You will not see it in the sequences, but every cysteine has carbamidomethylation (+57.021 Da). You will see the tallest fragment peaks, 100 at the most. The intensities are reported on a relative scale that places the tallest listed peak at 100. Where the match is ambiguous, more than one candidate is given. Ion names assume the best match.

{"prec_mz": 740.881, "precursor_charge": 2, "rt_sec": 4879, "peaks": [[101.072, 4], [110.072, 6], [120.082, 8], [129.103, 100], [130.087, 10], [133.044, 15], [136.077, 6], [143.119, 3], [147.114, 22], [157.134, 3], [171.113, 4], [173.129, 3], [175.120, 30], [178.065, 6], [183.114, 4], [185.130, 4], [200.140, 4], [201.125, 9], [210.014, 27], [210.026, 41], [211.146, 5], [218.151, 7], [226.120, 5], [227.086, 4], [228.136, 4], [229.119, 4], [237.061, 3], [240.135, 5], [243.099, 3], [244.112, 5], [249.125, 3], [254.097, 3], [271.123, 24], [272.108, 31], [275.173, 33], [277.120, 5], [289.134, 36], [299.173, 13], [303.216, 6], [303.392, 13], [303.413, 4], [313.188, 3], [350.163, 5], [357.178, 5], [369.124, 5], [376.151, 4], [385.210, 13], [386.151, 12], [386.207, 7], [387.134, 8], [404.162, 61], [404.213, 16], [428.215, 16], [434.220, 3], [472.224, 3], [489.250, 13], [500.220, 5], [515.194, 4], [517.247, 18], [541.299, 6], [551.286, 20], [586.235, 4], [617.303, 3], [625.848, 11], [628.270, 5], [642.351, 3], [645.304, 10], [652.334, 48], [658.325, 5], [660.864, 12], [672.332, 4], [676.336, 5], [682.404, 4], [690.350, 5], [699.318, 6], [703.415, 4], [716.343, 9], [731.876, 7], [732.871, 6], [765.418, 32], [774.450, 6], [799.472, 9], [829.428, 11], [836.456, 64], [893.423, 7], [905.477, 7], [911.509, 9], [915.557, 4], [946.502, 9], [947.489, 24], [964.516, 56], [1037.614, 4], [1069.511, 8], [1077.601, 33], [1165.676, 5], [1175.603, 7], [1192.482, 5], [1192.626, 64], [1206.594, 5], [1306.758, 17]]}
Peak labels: [(147.114, "y1 +K"), (218.151, "y2 +A"), (275.173, "y3 +G"), (404.213, "y4 +E"), (551.286, "y5 +F"), (652.334, "y6 +T"), (765.418, "y7 +I"), (836.456, "y8 +A"), (964.516, "y9 +Q"), (1077.601, "y10 +I"), (1192.626, "y11 +D"), (660.864, "y12++ +K"), (289.134, "b2 +CK"), (404.162, "b3 +D"), (517.247, "b4 +I"), (645.304, "b5 +Q"), (716.343, "b6 +A"), (829.428, "b7 +I"), (1206.594, "b10 +TFE"), (129.103, "y1-H2O"), (130.087, "y1-NH3"), (200.140, "y2-H2O"), (201.125, "y2-NH3"), (386.207, "y4-H2O"), (946.502, "y9-H2O"), (947.489, "y9-NH3"), (1175.603, "y11-NH3"), (271.123, "b2-H2O"), (272.108, "b2-NH3"), (386.151, "b3-H2O"), (387.134, "b3-NH3"), (500.220, "b4-NH3"), (699.318, "b6-NH3"), (350.163, "b6-NH3++"), (133.044, "a1"), (489.250, "a4"), (731.876, "precursor-H2O++"), (157.134, "internal AI-CO"), (185.130, "internal AI"), (229.119, "internal DI"), (249.125, "internal TF"), (277.120, "internal FE"), (313.188, "internal IQA"), (357.178, "internal DIQ"), (428.215, "internal DIQA"), (101.072, "immonium Q"), (120.082, "immonium F")]
Peptide call: CKDIQAITFEGAK
Certainty: 0.99
Other possibilities: none in contention
PTMs: only the fixed ones
Elemental formula: C64H105N17O21S
Intensity explained: 70%

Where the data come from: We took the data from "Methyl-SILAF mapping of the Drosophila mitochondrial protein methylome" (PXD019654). The sample comes from Drosophila melanogaster. Enzymatic digestion was performed using trypsin. Note that fragmentation was by HCD.